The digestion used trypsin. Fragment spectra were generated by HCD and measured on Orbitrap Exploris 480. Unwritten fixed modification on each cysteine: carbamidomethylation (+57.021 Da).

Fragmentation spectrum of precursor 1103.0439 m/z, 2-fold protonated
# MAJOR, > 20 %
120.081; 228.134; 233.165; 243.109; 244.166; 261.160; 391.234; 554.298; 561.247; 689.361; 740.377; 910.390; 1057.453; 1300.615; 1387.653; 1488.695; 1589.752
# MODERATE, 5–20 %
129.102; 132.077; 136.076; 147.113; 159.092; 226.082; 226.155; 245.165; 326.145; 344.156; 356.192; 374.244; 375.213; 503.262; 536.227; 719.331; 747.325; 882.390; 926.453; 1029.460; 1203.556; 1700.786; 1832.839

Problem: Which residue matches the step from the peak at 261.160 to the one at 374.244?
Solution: Delta = 113.084; match: leucine or isoleucine (L/I) (residue mass 113.084).

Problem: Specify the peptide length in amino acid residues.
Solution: 18 residues in total.

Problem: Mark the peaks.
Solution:
147.11: y1
244.17: y2
391.23: y3
554.30: y4
740.38: y5
926.45: y6
1203.56: y9
1300.62: y10
1387.65: y11
1488.70: y12
1589.75: y13
261.16: b2
374.24: b3
129.10: y1-H2O
226.16: y2-H2O
1700.79: y14-NH3
233.17: a2
228.13: internal-IN
243.11: internal-NQ
326.15: internal-NQT-H2O
344.16: internal-NQT
356.19: internal-INQ
503.26: internal-FINQ
536.23: internal-YWW
561.25: internal-PGGYW
747.33: internal-PGGYWW
120.08: Imm-F
136.08: Imm-Y
159.09: Imm-W

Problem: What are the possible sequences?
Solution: IFINQTTSPGGYWWYFPK - 99%

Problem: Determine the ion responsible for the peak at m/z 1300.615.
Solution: It is y10 at m/z 1300.615: the last 10 residues (PGGYWWYFPK), charge 1+.

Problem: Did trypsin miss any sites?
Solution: Zero.

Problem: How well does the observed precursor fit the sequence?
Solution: That is an error of +0.1 ppm, since the calculated m/z is 1103.0438.

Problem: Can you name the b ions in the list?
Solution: b2 and b3.